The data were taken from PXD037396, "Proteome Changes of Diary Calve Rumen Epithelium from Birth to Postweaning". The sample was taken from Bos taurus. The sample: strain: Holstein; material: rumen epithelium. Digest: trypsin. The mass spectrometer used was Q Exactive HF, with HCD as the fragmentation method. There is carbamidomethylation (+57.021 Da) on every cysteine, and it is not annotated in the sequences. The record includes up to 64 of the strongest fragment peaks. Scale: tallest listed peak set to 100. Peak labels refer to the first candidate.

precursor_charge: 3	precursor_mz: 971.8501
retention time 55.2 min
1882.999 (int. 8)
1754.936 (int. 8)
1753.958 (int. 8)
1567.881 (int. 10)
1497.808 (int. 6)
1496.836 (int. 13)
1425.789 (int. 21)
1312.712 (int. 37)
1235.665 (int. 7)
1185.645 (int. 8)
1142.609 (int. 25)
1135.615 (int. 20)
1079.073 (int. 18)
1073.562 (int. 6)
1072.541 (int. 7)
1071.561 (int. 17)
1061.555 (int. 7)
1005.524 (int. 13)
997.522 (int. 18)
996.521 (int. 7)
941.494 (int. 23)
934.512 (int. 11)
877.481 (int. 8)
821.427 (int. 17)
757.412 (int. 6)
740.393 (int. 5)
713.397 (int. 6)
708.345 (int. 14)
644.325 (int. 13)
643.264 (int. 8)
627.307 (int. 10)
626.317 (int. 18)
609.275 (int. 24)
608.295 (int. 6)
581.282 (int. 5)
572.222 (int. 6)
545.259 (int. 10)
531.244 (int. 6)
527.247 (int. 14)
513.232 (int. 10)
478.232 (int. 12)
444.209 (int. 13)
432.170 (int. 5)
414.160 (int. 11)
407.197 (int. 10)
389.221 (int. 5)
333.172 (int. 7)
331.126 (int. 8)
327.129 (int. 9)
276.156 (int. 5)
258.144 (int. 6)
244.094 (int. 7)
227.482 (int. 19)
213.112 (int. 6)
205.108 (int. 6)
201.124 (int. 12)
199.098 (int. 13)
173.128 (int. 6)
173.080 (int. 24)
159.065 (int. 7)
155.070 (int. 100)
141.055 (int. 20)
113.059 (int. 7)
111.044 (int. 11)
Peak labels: 276.156 (y2 +EK) | 407.197 (y3 +M) | 478.232 (y4 +A) | 609.275 (y5 +M) | 708.345 (y6 +V) | 821.427 (y7 +I) | 934.512 (y8 +L) | 1071.561 (y9 +H) | 1142.609 (y10 +A) | 1312.712 (y12 +GI) | 1425.789 (y13 +L) | 713.397 (y13^2) | 1496.836 (y14 +A) | 1567.881 (y15 +A) | 1753.958 (y17 +GE) | 877.481 (y17^2) | 941.494 (y19^2 +GA) | 1005.524 (y20^2 +Q) | 1079.073 (y21^2 +F) | 1135.615 (y22^2 +L) | 1235.665 (y24^2 +TV) | 201.124 (b2 +LS) | 444.209 (b4 +DQ) | 545.259 (b5 +T) | 644.325 (b6 +V) | 757.412 (b7 +L) | 258.144 (y2-H2O) | 996.521 (y20-H2O^2) | 527.247 (b5-H2O) | 626.317 (b6-H2O) | 627.307 (b6-NH3) | 740.393 (b7-NH3) | 1072.541 (b10-NH3) | 173.128 (a2) | 244.094 (internal-DQ) | 331.126 (internal-SDQ) | 389.221 (internal-LFQ) | 432.170 (internal-SDQT)
Peptide: LSDQTVLFQGAGEAALGIAHLIVMAMEK (99%)
Modified residues: none; Neutral mass: 2912.528 Da; Residues whose order the peaks leave open: L1-S2, D3-Q4, G10-A11, G12-E13, G17-I18, E27-K28